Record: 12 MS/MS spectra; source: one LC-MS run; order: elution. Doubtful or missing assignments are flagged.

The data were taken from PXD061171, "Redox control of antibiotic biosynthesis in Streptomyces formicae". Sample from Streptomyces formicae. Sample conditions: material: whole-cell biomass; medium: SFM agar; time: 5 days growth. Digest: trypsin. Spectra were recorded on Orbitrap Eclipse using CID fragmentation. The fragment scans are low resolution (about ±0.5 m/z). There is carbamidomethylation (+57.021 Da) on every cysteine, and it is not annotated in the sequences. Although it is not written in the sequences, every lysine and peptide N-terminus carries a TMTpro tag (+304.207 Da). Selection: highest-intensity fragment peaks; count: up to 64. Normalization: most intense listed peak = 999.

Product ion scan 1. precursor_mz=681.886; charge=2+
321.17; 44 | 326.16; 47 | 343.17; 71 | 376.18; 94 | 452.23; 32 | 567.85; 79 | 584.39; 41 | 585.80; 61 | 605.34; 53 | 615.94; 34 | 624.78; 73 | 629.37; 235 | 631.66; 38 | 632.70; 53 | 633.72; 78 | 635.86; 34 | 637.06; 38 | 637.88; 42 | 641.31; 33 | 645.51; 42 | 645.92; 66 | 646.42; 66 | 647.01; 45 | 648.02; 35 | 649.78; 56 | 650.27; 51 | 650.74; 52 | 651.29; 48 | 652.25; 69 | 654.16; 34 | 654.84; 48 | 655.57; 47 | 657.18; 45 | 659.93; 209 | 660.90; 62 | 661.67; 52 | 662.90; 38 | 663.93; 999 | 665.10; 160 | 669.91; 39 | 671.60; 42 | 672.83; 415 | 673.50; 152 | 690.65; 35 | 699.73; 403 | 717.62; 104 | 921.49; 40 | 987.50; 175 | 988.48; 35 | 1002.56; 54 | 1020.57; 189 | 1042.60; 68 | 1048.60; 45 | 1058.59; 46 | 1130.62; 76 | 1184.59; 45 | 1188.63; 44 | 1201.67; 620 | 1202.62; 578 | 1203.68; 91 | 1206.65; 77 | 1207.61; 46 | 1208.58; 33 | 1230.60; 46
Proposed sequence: AGTATNTVPAR
Estimated confidence: firm
Not ruled out: none
PTMs: only the fixed ones | Share of listed intensity explained: 18% | Cleavages seen: 5 of 10 | Observed mass: 1361.757 Da | Order taken from the database: G2-A4, T5-T7, P9-A10
Fragment assignments: y3-NH3 at 326.16, y3 at 343.17, b1 at 376.18, b4 at 605.34, precursor-H2O²⁺ at 672.83, b7 at 921.49, y10 at 987.50, y10 iso1 at 988.48, b8-H2O at 1002.56, b8 at 1020.57, b10 at 1188.63

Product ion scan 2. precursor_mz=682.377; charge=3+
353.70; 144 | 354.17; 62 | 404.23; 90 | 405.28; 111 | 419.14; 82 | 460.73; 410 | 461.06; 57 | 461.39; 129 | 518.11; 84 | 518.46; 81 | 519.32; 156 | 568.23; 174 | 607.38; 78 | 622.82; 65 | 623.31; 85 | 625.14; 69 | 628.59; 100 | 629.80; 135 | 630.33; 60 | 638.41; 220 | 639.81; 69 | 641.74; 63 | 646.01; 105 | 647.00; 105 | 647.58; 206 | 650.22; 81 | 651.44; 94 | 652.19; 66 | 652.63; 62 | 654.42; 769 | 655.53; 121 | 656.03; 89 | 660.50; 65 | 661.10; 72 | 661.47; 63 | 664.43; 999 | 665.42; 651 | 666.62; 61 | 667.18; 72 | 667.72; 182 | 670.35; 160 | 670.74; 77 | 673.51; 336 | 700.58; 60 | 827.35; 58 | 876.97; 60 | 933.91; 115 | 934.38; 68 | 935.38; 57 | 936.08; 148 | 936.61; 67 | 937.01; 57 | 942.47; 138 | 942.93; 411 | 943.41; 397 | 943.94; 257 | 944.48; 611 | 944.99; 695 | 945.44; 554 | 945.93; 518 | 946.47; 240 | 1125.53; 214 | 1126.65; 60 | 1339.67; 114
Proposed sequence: STGTSGSGADVDKVR
Estimated confidence: tentative
Not ruled out: none
Observed mass: 2044.109 Da
Fragment assignments: y3²⁺ at 353.70, y5²⁺ at 460.73, y6²⁺ or y13³⁺ at 518.46, a4 at 623.31, b4 at 651.44, y10²⁺ at 654.42, b12²⁺ at 670.35, y14²⁺ at 827.35, b14²⁺ at 936.08, b10 at 1125.53, b10 iso1 at 1126.65, b12 at 1339.67

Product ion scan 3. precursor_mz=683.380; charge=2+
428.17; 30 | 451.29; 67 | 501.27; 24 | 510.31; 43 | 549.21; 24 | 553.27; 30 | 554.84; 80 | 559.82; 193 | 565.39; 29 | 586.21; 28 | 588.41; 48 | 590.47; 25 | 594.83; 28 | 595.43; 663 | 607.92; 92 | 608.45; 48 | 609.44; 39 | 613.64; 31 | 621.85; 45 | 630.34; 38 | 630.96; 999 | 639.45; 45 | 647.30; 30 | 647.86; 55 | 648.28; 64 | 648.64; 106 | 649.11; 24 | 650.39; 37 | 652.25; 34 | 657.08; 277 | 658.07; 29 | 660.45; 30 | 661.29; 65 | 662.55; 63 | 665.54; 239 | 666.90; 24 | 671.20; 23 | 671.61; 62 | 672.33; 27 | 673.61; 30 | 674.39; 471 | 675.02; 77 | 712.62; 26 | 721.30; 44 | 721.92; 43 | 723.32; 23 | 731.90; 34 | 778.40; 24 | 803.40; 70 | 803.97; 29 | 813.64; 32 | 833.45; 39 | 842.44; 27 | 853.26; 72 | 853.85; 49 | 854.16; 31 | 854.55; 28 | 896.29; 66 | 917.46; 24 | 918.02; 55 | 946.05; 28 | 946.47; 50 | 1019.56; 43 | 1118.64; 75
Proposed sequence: VIASTGADVAAS
Estimated confidence: good
Not ruled out: none
PTMs: only the fixed ones | Share of listed intensity explained: 13% | Cleavages seen: 4 of 11 | Observed mass: 1364.745 Da | Order taken from the database: V1-A3, S4-G6, A7-D8, A10-S12
Fragment assignments: b3 at 588.41, precursor-H2O²⁺ at 674.39, y9 at 778.40, b6 at 833.45, b8 at 1019.56, b9 at 1118.64

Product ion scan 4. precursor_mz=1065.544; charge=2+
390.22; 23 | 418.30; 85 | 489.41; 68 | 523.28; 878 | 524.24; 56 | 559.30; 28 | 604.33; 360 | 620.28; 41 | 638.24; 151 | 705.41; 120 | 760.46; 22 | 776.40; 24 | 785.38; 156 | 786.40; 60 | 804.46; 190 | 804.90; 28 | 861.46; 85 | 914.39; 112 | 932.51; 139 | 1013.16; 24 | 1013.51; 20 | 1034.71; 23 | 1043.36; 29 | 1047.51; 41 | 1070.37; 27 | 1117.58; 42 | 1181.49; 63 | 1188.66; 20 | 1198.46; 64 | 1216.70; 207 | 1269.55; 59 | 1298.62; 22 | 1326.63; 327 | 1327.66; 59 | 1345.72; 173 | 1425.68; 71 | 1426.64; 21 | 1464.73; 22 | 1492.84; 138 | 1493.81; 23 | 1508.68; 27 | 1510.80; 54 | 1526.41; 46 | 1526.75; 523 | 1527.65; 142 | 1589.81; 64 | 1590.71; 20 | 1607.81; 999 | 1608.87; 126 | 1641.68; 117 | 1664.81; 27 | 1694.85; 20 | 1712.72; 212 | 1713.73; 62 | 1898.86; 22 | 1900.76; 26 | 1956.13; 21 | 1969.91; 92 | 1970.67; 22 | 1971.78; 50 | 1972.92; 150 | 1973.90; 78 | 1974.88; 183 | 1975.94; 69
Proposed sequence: LADTVGAQGVEFN[Deamidated]GAYGR
Estimated confidence: firm
Not ruled out: none
PTMs: deamidation on N13 | Share of listed intensity explained: 84% | Cleavages seen: 16 of 17 | Observed mass: 2129.073 Da | Order taken from the database: A15-Y16
Fragment assignments: a1 at 390.22, b1 at 418.30, b2 at 489.41, y5 at 523.28, y5 iso1 at 524.24, b3 at 604.33, y6-H2O at 620.28, y6 at 638.24, b4 at 705.41, a5 at 776.40, y7 at 785.38, b5 at 804.46, b6 at 861.46, y8 at 914.39, b7 at 932.51, y9 at 1013.51, y10 at 1070.37, b9 at 1117.58, y11-NH3 at 1181.49, a10 at 1188.66, y11 at 1198.46, b10 at 1216.70, y12 at 1269.55, y13 at 1326.63, b11 at 1345.72, y14 at 1425.68, y14 iso1 at 1426.64, a12 at 1464.73, b12 at 1492.84, b12 iso1 at 1493.81, y15-H2O at 1508.68, y15 at 1526.75, y15 iso1 at 1527.65, b13-H2O at 1589.81, b13 at 1607.81, b13 iso1 at 1608.87, y16 at 1641.68, b14 at 1664.81, y17-H2O at 1694.85, y17 at 1712.72, y17 iso1 at 1713.73, b16 at 1898.86, b17 at 1956.13

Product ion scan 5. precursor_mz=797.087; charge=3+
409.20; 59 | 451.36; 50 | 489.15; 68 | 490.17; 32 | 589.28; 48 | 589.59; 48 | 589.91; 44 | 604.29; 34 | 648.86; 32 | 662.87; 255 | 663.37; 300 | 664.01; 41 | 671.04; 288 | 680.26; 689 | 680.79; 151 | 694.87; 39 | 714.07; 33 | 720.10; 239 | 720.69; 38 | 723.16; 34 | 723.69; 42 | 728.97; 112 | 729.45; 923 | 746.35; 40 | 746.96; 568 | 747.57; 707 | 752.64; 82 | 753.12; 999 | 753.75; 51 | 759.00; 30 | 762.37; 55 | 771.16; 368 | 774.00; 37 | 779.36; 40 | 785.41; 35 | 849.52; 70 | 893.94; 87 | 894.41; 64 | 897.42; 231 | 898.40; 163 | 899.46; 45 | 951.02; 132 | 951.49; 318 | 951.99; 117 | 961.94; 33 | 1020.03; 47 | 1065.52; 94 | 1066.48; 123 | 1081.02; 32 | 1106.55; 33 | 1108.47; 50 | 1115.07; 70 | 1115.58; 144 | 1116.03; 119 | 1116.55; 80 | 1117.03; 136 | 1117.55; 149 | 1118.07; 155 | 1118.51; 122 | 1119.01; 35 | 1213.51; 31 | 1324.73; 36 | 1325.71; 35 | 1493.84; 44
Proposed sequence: YKGGYFPAPPVDHFAD
Estimated confidence: fair
Not ruled out: none
Observed mass: 2388.239 Da
Fragment assignments: y4 at 489.15, b5²⁺ at 589.59, y5 at 604.29, b6²⁺ at 663.37, b13³⁺ at 680.26, b14³⁺ at 729.45, b8²⁺ at 746.96, b15³⁺ at 753.12, b11²⁺ at 893.94, y8 at 897.42, y8 iso1 at 898.40, b12²⁺ at 951.49, y10 at 1065.52, b6 at 1324.73, b6 iso1 at 1325.71

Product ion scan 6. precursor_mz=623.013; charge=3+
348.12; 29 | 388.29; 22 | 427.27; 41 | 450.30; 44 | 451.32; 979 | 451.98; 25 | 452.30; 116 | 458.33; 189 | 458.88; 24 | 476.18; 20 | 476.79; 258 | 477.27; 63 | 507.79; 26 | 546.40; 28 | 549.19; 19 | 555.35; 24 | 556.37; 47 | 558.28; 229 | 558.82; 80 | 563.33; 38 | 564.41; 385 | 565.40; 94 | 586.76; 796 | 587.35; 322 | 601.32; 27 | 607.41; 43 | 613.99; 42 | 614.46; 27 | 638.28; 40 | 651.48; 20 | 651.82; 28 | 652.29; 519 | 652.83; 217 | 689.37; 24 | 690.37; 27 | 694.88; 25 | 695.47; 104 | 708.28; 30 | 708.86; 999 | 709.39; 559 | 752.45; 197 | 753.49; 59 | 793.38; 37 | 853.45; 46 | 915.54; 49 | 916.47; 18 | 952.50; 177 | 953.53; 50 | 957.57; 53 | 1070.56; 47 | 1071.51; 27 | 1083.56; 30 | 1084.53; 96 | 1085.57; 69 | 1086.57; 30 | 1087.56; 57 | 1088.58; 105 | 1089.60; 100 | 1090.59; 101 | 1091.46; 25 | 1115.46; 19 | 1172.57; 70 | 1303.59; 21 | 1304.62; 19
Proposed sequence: YGGGDVVYGMIK
Estimated confidence: firm
Not ruled out: none
PTMs: only the fixed ones | Share of listed intensity explained: 66% | Cleavages seen: 6 of 11 | Observed mass: 1866.017 Da | Order taken from the database: Y1-V6
Fragment assignments: b6²⁺ at 427.27, y1 at 451.32, y5²⁺ at 458.33, b7²⁺ at 476.79, y6²⁺ at 507.79, y2-H2O at 546.40, b8²⁺ at 558.28, y2 at 564.41, y2 iso1 at 565.40, b9²⁺ at 586.76, b10²⁺ at 652.29, y3 at 695.47, b11²⁺ at 708.86, y4 at 752.45, y4 iso1 at 753.49, b6 at 853.45, y5 at 915.54, y5 iso1 at 916.47, b7 at 952.50, b7 iso1 at 953.53, b9 at 1172.57, b10 at 1303.59, b10 iso1 at 1304.62

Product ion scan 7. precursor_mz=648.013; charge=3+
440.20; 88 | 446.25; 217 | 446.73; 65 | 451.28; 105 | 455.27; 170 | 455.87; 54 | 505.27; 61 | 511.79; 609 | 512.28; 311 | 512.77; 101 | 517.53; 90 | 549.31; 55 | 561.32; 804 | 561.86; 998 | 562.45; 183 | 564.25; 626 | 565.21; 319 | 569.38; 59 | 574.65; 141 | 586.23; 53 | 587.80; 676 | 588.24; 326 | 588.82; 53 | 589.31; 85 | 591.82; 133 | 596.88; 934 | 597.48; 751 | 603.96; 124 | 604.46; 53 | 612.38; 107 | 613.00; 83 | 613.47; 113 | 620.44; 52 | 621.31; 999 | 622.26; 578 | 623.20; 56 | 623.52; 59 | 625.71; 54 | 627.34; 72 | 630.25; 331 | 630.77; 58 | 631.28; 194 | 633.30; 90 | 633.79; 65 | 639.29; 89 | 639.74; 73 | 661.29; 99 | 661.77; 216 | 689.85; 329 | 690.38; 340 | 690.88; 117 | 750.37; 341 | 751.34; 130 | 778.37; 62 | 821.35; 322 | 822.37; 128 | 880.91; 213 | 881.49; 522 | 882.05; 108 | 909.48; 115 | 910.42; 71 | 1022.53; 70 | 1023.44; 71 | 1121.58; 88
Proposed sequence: FQESILVAEGPERY
Estimated confidence: firm
Not ruled out: none
PTMs: only the fixed ones | Share of listed intensity explained: 38% | Cleavages seen: 7 of 13 | Observed mass: 1941.017 Da | Order taken from the database: F1-I5, P11-R13
Fragment assignments: y9²⁺ at 517.53, b7²⁺ at 561.32, y4 at 564.25, b8²⁺ at 596.88, y5 at 621.31, b9²⁺ at 661.77, b10²⁺ at 690.38, y6 at 750.37, y6 iso1 at 751.34, b4-H2O at 778.37, y7 at 821.35, y7 iso1 at 822.37, b13²⁺ at 880.91, b5 at 909.48, b5 iso1 at 910.42, b6 at 1022.53, b7 at 1121.58

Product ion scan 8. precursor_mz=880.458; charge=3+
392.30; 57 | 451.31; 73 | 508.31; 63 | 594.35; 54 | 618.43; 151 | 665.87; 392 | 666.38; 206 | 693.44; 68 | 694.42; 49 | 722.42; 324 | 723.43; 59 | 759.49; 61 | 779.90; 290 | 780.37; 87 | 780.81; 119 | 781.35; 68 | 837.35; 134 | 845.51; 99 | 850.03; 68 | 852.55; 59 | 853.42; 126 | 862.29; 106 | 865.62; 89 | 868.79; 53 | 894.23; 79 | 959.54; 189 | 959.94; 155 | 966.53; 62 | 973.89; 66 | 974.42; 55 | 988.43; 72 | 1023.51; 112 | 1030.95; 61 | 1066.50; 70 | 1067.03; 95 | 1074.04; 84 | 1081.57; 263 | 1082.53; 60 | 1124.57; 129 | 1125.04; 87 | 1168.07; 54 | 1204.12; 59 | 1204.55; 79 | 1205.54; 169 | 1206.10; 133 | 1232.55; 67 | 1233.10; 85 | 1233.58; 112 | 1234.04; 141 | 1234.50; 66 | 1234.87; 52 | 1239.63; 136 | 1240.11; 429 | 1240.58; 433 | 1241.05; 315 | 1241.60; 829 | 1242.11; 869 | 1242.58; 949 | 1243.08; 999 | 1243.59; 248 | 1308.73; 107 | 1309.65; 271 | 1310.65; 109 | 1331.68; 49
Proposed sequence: STTGAPFDLDASALLCNAGK with a sodium ion in place of a proton (+21.982 Da); the site is not settled
Estimated confidence: tentative
Not ruled out: none
Observed mass: 2638.352 Da
Fragment assignments: b1 at 392.30, y1 at 451.31, y2 at 508.31, b3 at 594.35, b10²⁺ at 666.38, y4 at 693.44, b5 at 722.42, y12²⁺ at 779.90, y13²⁺ or b14²⁺ at 837.35, y5 at 853.42, b15²⁺ at 894.23, y15²⁺ at 959.54, y17²⁺ at 1023.51, b17²⁺ at 1030.95, b18²⁺ at 1066.50, y18²⁺ at 1074.04, b8 at 1081.57, b8 iso1 at 1082.53, y19²⁺ at 1124.57, y10 at 1308.73, b10 at 1331.68

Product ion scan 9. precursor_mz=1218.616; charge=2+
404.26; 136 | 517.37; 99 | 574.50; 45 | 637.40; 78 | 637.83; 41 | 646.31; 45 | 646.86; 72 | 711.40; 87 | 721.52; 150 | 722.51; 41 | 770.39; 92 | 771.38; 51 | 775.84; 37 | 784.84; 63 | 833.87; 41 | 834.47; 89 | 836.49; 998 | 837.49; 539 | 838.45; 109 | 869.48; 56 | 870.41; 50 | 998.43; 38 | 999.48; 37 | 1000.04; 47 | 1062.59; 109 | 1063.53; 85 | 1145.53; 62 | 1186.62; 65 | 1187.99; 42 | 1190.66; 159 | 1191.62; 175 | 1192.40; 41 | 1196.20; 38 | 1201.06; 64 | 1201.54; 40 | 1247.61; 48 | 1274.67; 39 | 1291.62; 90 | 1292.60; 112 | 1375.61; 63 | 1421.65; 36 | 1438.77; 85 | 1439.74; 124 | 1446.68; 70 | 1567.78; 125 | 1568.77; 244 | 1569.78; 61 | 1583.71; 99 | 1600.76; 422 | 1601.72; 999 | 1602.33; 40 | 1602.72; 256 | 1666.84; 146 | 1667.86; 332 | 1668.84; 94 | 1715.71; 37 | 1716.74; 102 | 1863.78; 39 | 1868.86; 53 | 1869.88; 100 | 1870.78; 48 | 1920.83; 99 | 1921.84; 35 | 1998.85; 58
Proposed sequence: VLGFDPEQTFEVSDEVLAH
Estimated confidence: firm
Not ruled out: none
PTMs: only the fixed ones | Share of listed intensity explained: 48% | Cleavages seen: 12 of 18 | Observed mass: 2435.217 Da | Order taken from the database: P6-E7, S13-D14, E15-H19
Fragment assignments: b1 at 404.26, b2 at 517.37, b3 at 574.50, b4 at 721.52, b4 iso1 at 722.51, y7 at 770.39, y7 iso1 at 771.38, b5 at 836.49, b5 iso1 at 837.49, y8 at 869.48, y9 at 998.43, b7 at 1062.59, b7 iso1 at 1063.53, y10 at 1145.53, b8 at 1190.66, b9-NH3 at 1274.67, b9 at 1291.62, b10-NH3 at 1421.65, b10 at 1438.77, b11 at 1567.78, y14-NH3 at 1583.71, y14 at 1600.76, b12 at 1666.84, y15 at 1715.71, b14 at 1868.86

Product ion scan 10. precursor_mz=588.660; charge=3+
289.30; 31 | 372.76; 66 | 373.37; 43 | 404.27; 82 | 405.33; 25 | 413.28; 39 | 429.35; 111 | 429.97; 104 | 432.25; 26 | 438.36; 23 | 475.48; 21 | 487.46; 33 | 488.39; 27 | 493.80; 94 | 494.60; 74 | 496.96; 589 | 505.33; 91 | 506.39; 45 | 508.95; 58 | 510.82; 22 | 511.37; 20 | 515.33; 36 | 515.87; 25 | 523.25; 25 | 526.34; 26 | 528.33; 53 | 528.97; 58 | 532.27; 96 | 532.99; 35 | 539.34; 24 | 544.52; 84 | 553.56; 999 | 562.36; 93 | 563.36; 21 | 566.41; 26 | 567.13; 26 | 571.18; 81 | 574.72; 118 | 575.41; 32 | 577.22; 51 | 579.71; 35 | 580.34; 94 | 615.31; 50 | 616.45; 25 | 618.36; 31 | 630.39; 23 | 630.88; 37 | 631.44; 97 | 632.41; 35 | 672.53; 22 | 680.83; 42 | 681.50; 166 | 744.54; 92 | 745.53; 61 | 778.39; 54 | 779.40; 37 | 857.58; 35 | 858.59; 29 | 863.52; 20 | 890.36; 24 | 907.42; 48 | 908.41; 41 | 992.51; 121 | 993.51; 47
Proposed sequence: GVAVLIECLTDNR
Estimated confidence: good
Not ruled out: none
PTMs: only the fixed ones | Share of listed intensity explained: 20% | Cleavages seen: 9 of 12 | Observed mass: 1762.958 Da | Order taken from the database: G1-A3, N12-R13
Fragment assignments: y2 at 289.30, y3 at 404.27, y3 iso1 at 405.33, b6²⁺ at 429.35, b7²⁺ at 493.80, y4 at 505.33, y8²⁺ at 510.82, b3 at 532.27, y5 at 618.36, b9²⁺ at 630.39, b4 at 631.44, b4 iso1 at 632.41, b5 at 744.54, y6 at 778.39, b6 at 857.58, y7 at 907.42

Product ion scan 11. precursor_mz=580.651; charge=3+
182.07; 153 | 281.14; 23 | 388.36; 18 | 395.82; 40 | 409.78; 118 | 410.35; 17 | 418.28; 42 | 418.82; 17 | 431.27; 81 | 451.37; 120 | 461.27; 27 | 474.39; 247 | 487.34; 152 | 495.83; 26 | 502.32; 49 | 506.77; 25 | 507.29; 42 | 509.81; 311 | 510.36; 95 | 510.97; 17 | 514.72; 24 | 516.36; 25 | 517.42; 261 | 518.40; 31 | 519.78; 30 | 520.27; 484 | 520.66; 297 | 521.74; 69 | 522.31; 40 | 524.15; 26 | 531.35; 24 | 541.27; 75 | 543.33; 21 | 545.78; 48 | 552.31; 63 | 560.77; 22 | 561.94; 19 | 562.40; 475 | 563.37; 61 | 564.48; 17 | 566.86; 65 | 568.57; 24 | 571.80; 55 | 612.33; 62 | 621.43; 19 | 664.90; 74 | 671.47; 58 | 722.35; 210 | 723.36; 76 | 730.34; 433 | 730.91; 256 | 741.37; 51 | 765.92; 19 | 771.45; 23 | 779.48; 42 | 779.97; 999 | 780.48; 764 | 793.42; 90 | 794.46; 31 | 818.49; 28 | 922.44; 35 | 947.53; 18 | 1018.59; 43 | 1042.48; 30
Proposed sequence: LVPGFEAPVNMVY
Estimated confidence: good
Not ruled out: none
PTMs: only the fixed ones | Share of listed intensity explained: 45% | Cleavages seen: 9 of 12 | Observed mass: 1738.931 Da | Order taken from the database: P3-G4, P8-N10
Fragment assignments: y1 at 182.07, y2 at 281.14, b5²⁺ at 409.78, b1 at 418.28, b6²⁺ at 474.39, b7²⁺ at 509.81, b2 at 517.42, b2 iso1 at 518.40, b10²⁺ at 664.90, b4 at 671.47, y6 at 722.35, y6 iso1 at 723.36, b11²⁺ at 730.34, b12²⁺ at 779.97, y7 at 793.42, y7 iso1 at 794.46, b5 at 818.49, y8 at 922.44, b6 at 947.53, b7 at 1018.59

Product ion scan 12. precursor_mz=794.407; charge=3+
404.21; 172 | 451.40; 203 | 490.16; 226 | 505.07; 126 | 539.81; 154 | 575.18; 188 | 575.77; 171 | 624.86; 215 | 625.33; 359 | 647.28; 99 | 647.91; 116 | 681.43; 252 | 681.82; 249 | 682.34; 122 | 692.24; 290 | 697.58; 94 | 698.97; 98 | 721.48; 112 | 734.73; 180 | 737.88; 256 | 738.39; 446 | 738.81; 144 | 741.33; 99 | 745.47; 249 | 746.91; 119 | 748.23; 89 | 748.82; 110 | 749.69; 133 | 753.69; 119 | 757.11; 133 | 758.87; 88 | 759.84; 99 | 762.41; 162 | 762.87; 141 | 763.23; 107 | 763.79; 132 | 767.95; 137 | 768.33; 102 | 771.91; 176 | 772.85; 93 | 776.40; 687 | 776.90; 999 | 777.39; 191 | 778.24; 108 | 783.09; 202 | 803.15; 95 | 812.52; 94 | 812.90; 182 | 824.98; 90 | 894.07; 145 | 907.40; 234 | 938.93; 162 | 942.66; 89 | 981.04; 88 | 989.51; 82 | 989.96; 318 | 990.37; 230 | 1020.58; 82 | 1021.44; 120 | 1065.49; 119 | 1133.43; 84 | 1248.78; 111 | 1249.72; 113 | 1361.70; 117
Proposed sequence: EGYGPNGVAVLIECLTDNR
Estimated confidence: good
Not ruled out: none
PTMs: only the fixed ones | Share of listed intensity explained: 22% | Cleavages seen: 5 of 18 | Observed mass: 2380.199 Da | Order taken from the database: E1-V10, E13-L15, D17-R19
Fragment assignments: y3 at 404.21, y4 at 505.07, b10²⁺ at 625.33, b11²⁺ at 681.43, b12²⁺ at 738.39, y7 at 907.40, b15²⁺ at 938.93, b16²⁺ at 989.96, y8 at 1020.58, y9 at 1133.43, b10 at 1248.78, b11 at 1361.70